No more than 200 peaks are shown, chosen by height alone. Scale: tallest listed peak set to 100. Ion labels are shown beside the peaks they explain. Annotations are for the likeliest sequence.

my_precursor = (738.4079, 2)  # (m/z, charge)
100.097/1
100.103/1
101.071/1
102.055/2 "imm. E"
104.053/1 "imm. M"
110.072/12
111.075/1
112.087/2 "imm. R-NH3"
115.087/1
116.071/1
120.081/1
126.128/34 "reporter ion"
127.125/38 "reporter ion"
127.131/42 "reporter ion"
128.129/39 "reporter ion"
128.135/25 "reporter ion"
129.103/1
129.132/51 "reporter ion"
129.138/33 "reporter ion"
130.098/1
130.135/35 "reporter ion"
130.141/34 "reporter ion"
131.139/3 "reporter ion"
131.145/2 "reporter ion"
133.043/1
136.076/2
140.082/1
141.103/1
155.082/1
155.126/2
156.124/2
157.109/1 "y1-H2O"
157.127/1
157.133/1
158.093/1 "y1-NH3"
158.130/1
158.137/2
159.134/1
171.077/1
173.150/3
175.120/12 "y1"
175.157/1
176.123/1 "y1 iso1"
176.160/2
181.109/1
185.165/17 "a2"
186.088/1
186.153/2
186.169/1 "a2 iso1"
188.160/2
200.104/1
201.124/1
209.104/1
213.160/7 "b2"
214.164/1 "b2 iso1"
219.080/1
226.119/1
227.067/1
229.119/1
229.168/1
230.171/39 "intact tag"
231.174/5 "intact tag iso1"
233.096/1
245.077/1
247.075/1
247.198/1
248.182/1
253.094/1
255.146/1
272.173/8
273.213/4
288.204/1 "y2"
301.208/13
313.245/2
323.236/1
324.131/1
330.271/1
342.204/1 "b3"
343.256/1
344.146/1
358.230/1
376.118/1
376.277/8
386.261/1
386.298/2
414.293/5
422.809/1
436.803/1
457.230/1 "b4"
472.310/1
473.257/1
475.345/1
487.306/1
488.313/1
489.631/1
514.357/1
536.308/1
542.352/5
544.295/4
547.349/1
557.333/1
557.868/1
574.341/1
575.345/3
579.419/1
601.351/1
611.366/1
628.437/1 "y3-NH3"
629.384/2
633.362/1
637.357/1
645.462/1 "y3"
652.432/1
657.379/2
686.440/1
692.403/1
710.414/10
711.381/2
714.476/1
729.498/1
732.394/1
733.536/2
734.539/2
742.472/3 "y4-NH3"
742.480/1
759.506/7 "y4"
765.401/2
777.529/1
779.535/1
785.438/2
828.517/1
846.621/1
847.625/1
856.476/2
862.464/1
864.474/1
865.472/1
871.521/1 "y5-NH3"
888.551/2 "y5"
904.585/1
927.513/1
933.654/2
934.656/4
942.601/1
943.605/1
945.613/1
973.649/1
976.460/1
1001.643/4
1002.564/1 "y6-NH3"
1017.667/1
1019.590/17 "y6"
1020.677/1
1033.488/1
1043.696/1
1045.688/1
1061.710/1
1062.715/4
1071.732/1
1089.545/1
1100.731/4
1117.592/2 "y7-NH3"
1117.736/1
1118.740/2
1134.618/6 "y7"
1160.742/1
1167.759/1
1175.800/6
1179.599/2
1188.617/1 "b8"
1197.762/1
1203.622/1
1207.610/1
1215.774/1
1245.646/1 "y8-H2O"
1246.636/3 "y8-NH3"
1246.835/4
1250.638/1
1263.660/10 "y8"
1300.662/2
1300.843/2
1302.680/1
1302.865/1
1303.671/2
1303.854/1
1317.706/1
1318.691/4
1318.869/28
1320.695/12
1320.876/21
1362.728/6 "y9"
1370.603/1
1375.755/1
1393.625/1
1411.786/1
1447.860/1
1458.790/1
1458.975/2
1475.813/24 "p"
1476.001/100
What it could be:
- LVEDMENK[TMT6plex]IR (prob. 99%)
Mods: a TMT 6/10/11-plex tag on K8
Intensity explained: 56%
Backbone bonds with an ion: 9 of 9
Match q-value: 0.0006
Taxon: Homo sapiens
Neutral mass: 1474.801 Da

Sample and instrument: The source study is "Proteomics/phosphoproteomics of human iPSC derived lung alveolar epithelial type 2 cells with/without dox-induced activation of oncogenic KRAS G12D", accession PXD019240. The sample was taken from Homo sapiens. Digestion of the proteins employed trypsin. The data come from Q Exactive HF-X. Note that fragments of known charge are reported as if singly charged.